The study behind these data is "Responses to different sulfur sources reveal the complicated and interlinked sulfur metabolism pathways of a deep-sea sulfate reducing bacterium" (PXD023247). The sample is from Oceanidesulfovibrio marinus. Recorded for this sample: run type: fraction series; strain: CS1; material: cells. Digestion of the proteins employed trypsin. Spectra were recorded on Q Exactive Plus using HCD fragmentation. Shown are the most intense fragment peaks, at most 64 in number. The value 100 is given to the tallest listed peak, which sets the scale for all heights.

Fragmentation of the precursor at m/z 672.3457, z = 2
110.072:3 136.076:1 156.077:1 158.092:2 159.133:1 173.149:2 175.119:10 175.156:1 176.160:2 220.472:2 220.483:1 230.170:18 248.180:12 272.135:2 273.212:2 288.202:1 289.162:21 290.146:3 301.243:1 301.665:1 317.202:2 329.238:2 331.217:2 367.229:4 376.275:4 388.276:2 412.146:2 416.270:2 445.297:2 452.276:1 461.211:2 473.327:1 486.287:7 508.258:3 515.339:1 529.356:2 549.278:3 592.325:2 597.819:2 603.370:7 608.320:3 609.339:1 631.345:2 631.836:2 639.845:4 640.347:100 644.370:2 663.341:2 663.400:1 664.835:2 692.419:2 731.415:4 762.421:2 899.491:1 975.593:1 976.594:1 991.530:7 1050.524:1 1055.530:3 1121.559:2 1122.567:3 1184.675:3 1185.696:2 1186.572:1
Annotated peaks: 640.35 (precursor-CH4SO++), 289.16 (y2+), 230.17 (tag ion), 175.12 (y1+), 991.53 (b7-CH4SO+), 1055.53 (b7+), 529.36 (b3+), 692.42 (b4+), 272.14 (y2-NH3+), 317.20 (b1+), 416.27 (b2+), 663.34 (precursor-H2O++), 158.09 (y1-NH3+), 388.28 (a2+), 136.08 (imm. Y)
Proposed peptide: [+229.1629]-SVLYTM[+15.9949]DNR, secure
Modifications: a TMT 6/10/11-plex tag on the N-terminus and oxidation on M6 | Chemical formula: C54[13C]4H95N14[15N]O19S | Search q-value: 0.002 | Protein's organism: Oceanidesulfovibrio marinus | Precursor neutral mass: 1342.677 Da | Cleavage: one end was not made by the enzyme | Residues whose order the peaks leave open: T5-D7